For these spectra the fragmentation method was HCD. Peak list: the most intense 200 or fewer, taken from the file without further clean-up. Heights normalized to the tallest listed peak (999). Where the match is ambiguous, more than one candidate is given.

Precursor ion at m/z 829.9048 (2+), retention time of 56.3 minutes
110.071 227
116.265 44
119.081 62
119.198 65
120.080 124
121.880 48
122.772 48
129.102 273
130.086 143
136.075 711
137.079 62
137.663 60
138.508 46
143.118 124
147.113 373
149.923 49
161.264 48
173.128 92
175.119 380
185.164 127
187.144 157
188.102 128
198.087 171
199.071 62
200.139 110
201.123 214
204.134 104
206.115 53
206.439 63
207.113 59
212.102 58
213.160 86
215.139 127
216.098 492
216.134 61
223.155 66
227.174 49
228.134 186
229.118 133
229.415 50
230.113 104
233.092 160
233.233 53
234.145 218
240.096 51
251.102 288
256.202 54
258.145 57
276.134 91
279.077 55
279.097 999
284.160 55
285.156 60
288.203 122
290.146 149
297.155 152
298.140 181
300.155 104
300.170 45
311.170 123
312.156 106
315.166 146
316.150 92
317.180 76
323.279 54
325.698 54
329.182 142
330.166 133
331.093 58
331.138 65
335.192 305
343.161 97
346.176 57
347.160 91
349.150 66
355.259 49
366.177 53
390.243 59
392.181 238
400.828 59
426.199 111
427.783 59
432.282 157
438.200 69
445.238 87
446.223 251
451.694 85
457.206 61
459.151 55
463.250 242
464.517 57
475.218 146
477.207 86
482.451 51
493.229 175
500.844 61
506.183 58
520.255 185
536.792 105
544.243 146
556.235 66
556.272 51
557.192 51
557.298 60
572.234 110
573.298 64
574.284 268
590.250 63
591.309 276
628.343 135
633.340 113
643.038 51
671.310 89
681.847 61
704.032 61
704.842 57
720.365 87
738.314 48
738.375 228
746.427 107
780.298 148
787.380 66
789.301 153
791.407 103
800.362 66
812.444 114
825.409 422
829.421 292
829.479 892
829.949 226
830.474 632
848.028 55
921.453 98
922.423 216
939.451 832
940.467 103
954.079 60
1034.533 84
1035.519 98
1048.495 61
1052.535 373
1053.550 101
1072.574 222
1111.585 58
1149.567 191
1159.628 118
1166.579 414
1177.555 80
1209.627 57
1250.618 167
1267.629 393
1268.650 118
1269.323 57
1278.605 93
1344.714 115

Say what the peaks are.
120.08 [immonium F]; 129.10 [y1-H2O]; 130.09 [y1-NH3]; 136.08 [immonium Y]; 137.08 [immonium Y iso1]; 147.11 [y1]; 187.14 [int(IT-CO)]; 188.10 [int(TN-CO)]; 198.09 [int(TN-H2O)]; 200.14 [int(NL-CO)]; 201.12 [int(DI-CO)]; 212.10 [int(QT-H2O)]; 215.14 [int(IT)]; 216.10 [int(TN)]; 216.13 [y2-H2O]; 228.13 [int(NL)]; 229.12 [int(DI)]; 230.11 [int(QT)]; 234.15 [y2]; 251.10 [a2]; 276.13 [int(FQ)]; 279.10 [b2]; 297.16 [int(LNS-H2O)]; 311.17 [int(ITN-H2O)]; 312.16 [int(DIT-H2O)]; 315.17 [int(LNS)]; 317.18 [y3-H2O]; 329.18 [int(ITN)]; 330.17 [int(DIT)]; 331.14 [int(NSF-H2O)]; 335.19 [y3]; 349.15 [int(NSF)]; 392.18 [b3]; 445.24 [y4-H2O]; 446.22 [y4-NH3]; 463.25 [y4]; 475.22 [b4-H2O]; 477.21 [int(NSFQ)]; 493.23 [b4]; 573.30 [y5-H2O]; 574.28 [y5-NH3]; 590.25 [b5-NH3]; 591.31 [y5]; 681.85 [y12-H2O++]; 738.38 [y6]; 825.41 [y7]; 922.42 [y8-NH3]; 939.45 [y8]; 1034.53 [y9-H2O]; 1035.52 [y9-NH3]; 1052.54 [y9]; 1166.58 [y10]; 1267.63 [y11]

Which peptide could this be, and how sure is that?
YDITNLNSFQQTSK (99%)

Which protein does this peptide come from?
Ras-related protein Rab-6B (RAB6B, Q9NRW1), residues 93 to 106.

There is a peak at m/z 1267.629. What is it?
m/z 1267.629 corresponds to y11, i.e. the last 11 residues (TNLNSFQQTSK), charge 1+.

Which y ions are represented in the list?
y1, y2, y3, y4, y5, y6, y7, y8, y9, y10 and y11.